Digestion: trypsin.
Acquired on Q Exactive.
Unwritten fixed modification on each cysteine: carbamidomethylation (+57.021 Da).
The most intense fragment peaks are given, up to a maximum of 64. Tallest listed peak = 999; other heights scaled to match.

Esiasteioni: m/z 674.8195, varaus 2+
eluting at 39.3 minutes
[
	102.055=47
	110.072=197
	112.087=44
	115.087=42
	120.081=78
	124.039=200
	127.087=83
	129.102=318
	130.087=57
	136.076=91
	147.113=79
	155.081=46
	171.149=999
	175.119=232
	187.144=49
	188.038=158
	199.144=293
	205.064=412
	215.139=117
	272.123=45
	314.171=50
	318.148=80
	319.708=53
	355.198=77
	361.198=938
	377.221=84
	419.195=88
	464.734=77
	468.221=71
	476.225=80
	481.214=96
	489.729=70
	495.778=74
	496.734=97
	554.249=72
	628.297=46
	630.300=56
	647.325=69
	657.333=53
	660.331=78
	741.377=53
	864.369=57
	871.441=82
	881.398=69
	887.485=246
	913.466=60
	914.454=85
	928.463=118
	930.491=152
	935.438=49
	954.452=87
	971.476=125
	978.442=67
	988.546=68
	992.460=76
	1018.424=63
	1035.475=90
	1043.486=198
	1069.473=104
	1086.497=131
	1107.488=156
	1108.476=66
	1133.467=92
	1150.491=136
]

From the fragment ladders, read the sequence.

The precursor is at m/z 674.8195, its charge is 2+, and its neutral mass is 1347.624 Da.

The y-ion series, read from the C-terminus, with a start of 19.018 (water plus a proton):
y1 175.119: +156.101 = R
y2 361.198: +186.079 = W
y3 476.225: +115.027 = D
y4 647.325: +171.100 = K(+43.01)
y6 881.398: +234.073 = a gap that could be M(+15.99) + S
y7 978.442: +97.044 = P
y8 1035.475: +57.033 = G
y9 1150.491: +115.016 = D
Delta (MH+ - last y): 198.14 = maybe V + V

Reading from the N-terminal end, the b series starts at a proton (1.007):
b2 199.144: +198.137 = maybe V + V
b3 314.171: +115.027 = D

Result: [gap 198.137]DGP[gap 234.073]K[Carbamyl]DWR, incomplete where a mass is shown.

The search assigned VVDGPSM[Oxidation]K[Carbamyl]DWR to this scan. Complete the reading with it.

VV accounts for the 198.137 gap (calc. 198.137).
SM[Oxidation] accounts for the 234.073 gap (calc. 234.067).
Calculated mass 1347.624 Da; observed 1347.624 Da.

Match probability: 0.90
Interpreted peaks: a2 171.149, y2 361.198, b2 199.144, y1 175.119, y9 1150.491, y9-CH4SO 1086.497, y8-CH4SO 971.476, y7-NH3++ 481.214, y9-NH3 1133.467, y8 1035.475, internal GP-CO 127.087, y3 476.225, y7++ 489.729, y6 881.398, y4 647.325, y7 978.442, y6-NH3 864.369, y4-NH3 630.300, b3 314.171, internal GP 155.081, internal VDG 272.123, imm(R-NH3) 112.087